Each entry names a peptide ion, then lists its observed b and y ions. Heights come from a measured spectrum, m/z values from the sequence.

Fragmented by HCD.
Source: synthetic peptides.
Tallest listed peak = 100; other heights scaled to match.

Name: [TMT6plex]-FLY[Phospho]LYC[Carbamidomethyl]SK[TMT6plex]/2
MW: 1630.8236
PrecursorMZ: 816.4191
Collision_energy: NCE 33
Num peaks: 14
376.276 37 y1
377.239 100 b1
463.308 42 y2
490.323 52 b2
623.338 43 y3
628.303 2 y7++
733.352 38 b3
786.402 46 y4
846.436 29 b4
899.486 29 y5
1009.500 18 b5
1142.516 21 y6
1169.530 8 b6
1255.599 27 y7

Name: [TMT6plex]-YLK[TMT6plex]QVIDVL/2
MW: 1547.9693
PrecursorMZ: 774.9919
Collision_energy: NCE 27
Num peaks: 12
231.170 1 y2
393.234 3 b1
496.321 4 b4++
506.318 2 b2
545.855 16 b5++
602.397 27 b6++
659.910 100 b7++
709.445 61 b8++
863.576 1 b3
1043.666 2 y7
1090.703 1 b5
1156.750 1 y8

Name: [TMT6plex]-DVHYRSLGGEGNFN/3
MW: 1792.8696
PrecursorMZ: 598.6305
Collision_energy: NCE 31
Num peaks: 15
133.061 25 y1
280.129 10 y2
291.166 3 b3++
345.197 6 b1
444.266 2 b2
450.748 3 b5++
494.264 1 b6++
550.806 5 b7++
579.317 6 b8++
607.828 8 b9++
672.349 20 b10++
700.860 23 b11++
744.388 9 b4
757.881 100 b12++
831.415 12 b13++

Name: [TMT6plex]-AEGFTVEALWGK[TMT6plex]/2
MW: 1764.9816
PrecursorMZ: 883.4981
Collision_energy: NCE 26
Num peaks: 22
301.207 41 b1
376.276 31 y1
430.250 73 b2
433.297 100 y2
487.271 17 b3
619.377 81 y3
634.340 40 b4
732.461 33 y4
735.387 28 b5
803.498 53 y5
834.456 40 b6
932.540 44 y6
963.498 47 b7
1031.609 18 y7
1034.536 36 b8
1132.656 26 y8
1147.620 54 b9
1279.725 8 y9
1333.699 21 b10
1336.746 29 y10
1390.720 9 b11
1465.789 15 y11

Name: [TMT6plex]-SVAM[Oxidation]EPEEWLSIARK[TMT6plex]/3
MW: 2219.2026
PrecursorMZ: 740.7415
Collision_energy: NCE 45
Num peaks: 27
266.692 2 y2++
302.211 5 y3++
317.202 96 b1
358.753 6 y4++
376.276 100 y1
402.269 4 y5++
416.271 75 b2
458.811 6 y6++
487.308 95 b3
532.377 3 y2
551.850 19 y7++
603.414 11 y3
616.372 13 y8++
634.343 11 b4
716.498 6 y4
729.419 43 y10++
763.386 17 b5
793.941 4 y11++
803.530 32 y5
916.614 22 y6
989.481 5 b7
1102.693 21 y7
1118.524 3 b8
1231.736 15 y8
1360.779 4 y9
1457.831 30 y10
1586.874 6 y11

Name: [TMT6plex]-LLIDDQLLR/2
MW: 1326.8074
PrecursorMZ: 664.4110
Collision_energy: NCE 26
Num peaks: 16
175.119 32 y1
288.203 2 y2
343.254 31 b1
401.287 2 y3
456.338 16 b2
529.346 100 y4
569.422 12 b3
644.373 80 y5
684.449 82 b4
759.400 12 y6
799.476 97 b5
872.484 16 y7
927.535 16 b6
985.568 31 y8
1040.619 19 b7
1153.703 23 b8

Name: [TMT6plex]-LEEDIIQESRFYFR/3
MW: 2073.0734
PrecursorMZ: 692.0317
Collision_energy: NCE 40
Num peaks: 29
175.119 32 y1
322.187 5 y2
343.254 10 b1
394.714 1 y5++
438.230 19 y6++
472.297 12 b2
485.251 6 y3
502.751 1 y7++
566.780 2 y8++
601.339 11 b3
623.322 3 y9++
632.319 12 y4
679.864 22 y10++
716.366 100 b4
721.888 6 b10++
737.378 5 y11++
795.422 2 b11++
801.899 4 y12++
829.450 31 b5
866.420 5 y13++
875.452 2 y6
876.954 3 b12++
942.535 9 b6
950.488 6 b13++
1004.495 1 y7
1070.593 3 b7
1132.553 2 y8
1199.636 2 b8
1245.637 1 y9